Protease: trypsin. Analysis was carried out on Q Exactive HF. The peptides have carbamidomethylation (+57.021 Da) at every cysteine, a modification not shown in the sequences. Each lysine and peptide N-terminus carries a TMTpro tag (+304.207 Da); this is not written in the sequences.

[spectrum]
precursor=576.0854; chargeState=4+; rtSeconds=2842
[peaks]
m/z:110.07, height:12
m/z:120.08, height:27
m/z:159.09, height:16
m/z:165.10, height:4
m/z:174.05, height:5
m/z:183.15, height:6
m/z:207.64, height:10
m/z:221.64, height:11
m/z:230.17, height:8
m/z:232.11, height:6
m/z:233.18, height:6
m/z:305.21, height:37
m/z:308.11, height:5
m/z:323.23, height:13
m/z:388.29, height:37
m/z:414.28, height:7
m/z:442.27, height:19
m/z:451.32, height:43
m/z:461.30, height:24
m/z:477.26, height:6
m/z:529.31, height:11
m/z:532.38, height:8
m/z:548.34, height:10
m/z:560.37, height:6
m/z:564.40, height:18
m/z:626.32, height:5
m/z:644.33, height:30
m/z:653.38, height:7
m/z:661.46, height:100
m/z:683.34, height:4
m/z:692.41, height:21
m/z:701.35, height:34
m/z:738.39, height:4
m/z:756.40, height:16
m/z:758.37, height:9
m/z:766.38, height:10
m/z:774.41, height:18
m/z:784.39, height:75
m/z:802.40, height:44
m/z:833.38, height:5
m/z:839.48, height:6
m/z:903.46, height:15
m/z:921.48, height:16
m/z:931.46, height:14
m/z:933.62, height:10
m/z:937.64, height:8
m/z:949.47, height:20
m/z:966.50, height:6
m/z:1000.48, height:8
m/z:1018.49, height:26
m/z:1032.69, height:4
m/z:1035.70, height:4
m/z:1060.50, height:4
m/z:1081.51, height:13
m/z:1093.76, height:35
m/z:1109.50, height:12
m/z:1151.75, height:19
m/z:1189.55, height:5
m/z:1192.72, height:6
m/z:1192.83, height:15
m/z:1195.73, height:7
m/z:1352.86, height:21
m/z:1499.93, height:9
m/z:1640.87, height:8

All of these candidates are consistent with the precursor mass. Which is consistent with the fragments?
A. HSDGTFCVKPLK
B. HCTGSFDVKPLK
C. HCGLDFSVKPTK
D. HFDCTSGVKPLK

HSDGTFCVKPLK, listed as A.

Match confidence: almost certain
Annotation: y3 (661.46), b5-H2O (784.39), b5 (802.40), y1 (451.32), whole tag (305.21), y4 (1093.76), b4 (701.35), b3 (644.33), imm. F (120.08), y6 (1352.86), int. CVK (692.41), b6 (949.47), b1 (442.27), a5 (774.41), y2 (564.40), a6 (921.48), y5 (1192.83), b6-H2O (931.46), a7 (1081.51), imm. H (110.07), b7 (1109.50), b1²⁺ (221.64), b2 (529.31), y7 (1499.93), b9 (1640.87), int. VK (532.38), a1 (414.28), int. FCVK (839.48), int. FC (308.11), b3-H2O (626.32), b4-H2O (683.34)